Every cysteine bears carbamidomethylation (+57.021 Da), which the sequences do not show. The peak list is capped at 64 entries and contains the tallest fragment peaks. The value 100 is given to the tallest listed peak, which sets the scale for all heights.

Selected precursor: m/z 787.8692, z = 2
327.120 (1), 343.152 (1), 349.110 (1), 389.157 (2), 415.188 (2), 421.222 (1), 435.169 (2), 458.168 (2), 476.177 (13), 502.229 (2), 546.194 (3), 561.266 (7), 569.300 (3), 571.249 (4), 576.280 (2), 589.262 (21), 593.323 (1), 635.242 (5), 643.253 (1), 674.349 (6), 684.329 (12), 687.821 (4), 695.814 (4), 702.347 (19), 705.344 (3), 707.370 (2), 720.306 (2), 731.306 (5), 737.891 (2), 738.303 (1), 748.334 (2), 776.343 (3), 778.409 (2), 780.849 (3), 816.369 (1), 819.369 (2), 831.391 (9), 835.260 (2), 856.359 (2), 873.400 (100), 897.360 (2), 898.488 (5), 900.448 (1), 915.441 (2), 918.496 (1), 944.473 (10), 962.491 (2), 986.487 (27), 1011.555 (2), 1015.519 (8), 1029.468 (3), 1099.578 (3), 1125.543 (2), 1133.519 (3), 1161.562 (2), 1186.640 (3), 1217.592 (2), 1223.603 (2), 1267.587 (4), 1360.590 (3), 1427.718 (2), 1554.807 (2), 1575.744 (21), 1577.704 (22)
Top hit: LSCDIIPDNLGSDR
Match confidence: 90%
Elemental formula: C64H107N19O25S
Theoretical neutral mass: 1573.7406 Da
Share of listed intensity explained: 57%
Bonds covered: 5 of 13
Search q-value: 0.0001
From protein: Glutamate-rich WD repeat-containing protein 1 (PDIGIT_LOCUS14120, A0A9W4UV53)
Position in protein: 109-122
Measured neutral mass: 1573.724 Da
Cleavage: one end was not made by the enzyme
Peak labels: b4-H2O+ (458.17), b4+ (476.18), CDII internal (502.23), a5+ (561.27), b5-H2O+ (571.25), b5+ (589.26), a6+ (674.35), b6-H2O+ (684.33), y12++ (687.82), b6+ (702.35), y7+ (776.34), y8+ (873.40), y9+ (986.49), y10+ (1099.58), b12-H2O+ (1267.59)

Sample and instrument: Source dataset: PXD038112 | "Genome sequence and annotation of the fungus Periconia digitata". The sample material stems from Periconia digitata. Sample conditions: strain: Y3 (CNCM I-4278); material: mycelium. Peptides were generated by digestion with trypsin. Instrument of acquisition: timsTOF Pro.